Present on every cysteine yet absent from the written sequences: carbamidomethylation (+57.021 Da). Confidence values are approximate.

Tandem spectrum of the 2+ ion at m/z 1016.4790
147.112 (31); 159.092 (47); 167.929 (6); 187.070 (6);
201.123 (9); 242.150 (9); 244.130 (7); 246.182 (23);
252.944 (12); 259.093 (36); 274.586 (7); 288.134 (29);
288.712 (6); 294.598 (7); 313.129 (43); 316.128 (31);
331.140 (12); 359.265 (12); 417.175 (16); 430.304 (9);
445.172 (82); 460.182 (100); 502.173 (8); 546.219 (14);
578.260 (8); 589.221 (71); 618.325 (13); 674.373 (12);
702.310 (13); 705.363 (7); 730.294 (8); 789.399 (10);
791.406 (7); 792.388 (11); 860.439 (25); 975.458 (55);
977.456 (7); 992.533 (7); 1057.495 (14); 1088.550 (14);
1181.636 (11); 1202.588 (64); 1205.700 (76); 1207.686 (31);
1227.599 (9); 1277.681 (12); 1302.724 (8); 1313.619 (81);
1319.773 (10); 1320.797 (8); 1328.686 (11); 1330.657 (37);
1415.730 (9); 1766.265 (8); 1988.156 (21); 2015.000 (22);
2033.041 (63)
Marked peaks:
147.112	y1
246.182	y2
359.265	y3
430.304	y4
674.373	y6
789.399	y7
860.439	y8
975.458	y9
1088.550	y10
1202.588	y11
1330.657	y12
331.140	b2
460.182	b3
589.221	b4
702.310	b5
1057.495	b8
1313.619	y12-NH3
313.129	b2-H2O
187.070	int(DA)
242.150	int(IQ)
259.093	int(EE)
288.134	int(WE-CO)
316.128	int(WE)
445.172	int(WEE)
159.092	imm. W
Best match: (+43.01)-TWEEIQNLDADDEALVK
Confidence: very likely
Other possibilities: none found
Modified residues: carbamylation on the N-terminus; Elemental formula: C87H134N22O34; Monoisotopic mass: 2030.9433 Da; Intensity explained: 65%; Source protein: Rho GDP-dissociation inhibitor 3 (NEMVEDRAFT_v1g170702, A7SHH6); Position in protein: 29-45; Neutral mass: 2030.943 Da; Order not fixed by the main ion series: T1-W2, D12-E13

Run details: The sample was prepared from Nematostella vectensis. The peptides come from proteins digested with trypsin. Instrument | Q Exactive. The peak lists were processed by MaxQuant, which moves fragments of known charge to their 1+ m/z.